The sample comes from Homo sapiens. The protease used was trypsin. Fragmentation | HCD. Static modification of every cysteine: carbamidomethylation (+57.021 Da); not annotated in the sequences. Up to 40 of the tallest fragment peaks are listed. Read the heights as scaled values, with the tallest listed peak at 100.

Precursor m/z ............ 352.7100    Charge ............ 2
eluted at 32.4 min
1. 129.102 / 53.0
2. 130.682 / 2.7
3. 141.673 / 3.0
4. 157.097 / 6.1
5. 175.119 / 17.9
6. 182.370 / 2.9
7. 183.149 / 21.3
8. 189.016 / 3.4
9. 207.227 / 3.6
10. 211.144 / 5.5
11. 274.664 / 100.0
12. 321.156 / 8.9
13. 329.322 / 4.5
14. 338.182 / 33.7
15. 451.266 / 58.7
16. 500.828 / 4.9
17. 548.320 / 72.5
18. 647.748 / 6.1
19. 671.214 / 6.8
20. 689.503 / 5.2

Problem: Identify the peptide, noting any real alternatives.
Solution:
  GVPLYR: high, 95%

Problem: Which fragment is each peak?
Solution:
274.664,y(4)++
548.320,y(4)+
451.266,y(3)+
129.102,a(2)+
338.182,y(2)+
183.149,int(PL-CO)
175.119,y(1)+
321.156,y(2)-NH3+
157.097,b(2)+
211.144,int(PL)

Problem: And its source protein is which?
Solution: Beta-enolase (ENO3, P13929), residues 127 to 132; number of other genes with the same peptide: 1.